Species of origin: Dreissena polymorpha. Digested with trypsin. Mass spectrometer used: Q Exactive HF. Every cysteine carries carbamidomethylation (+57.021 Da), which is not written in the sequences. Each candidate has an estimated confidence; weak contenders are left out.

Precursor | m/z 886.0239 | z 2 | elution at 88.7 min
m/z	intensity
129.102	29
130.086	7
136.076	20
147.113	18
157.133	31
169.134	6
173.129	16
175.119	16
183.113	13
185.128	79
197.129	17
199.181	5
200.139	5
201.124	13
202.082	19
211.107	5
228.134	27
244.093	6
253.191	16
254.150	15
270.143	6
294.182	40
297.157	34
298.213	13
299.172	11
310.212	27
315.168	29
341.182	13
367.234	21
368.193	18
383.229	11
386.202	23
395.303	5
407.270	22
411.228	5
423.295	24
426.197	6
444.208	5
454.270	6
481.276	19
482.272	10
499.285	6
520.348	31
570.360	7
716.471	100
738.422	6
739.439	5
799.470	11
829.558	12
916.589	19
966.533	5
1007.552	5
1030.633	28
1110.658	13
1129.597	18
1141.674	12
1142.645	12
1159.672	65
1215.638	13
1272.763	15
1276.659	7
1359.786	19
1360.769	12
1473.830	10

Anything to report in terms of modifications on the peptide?
No reportable modification.

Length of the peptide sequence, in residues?
16 residues long.

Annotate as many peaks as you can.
{"147.113": "y(1) +K", "294.182": "y(2) +F", "407.270": "y(3) +L", "520.348": "y(4) +L", "716.471": "y(6) +PV", "829.558": "y(7) +L", "916.589": "y(8) +S", "1030.633": "y(9) +N", "1159.672": "y(10) +E", "1272.763": "y(11) +I", "1359.786": "y(12) +S", "1473.830": "y(13) +N", "185.128": "b(2) +IA", "298.213": "b(3) +L", "499.285": "b(5) +NS", "129.102": "y(1)-H2O", "130.086": "y(1)-NH3", "1141.674": "y(10)-H2O", "1142.645": "y(10)-NH3", "481.276": "b(5)-H2O", "157.133": "a(2)", "169.134": "int PV-CO", "173.129": "int SI-CO", "183.113": "int SI-H2O", "197.129": "int PV", "200.139": "int LN-CO", "201.124": "int SI", "202.082": "int NS", "228.134": "int LN", "244.093": "int EN", "297.157": "int LNS-H2O", "299.172": "int ALN", "310.212": "int LPV", "315.168": "int LNS", "386.202": "int ALNS", "423.295": "int LPVL", "444.208": "int NSIE"}

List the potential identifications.
IALNSIENSLPVLLFK (99%)

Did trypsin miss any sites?
Zero missed sites.

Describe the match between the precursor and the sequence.
The expected m/z is 886.0218, making the error +2.3 ppm.

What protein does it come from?
Calx-beta domain-containing protein (DPMN_106530, A0A9D4K552), residues 1323 to 1338 (other genes whose proteins hold it: 1).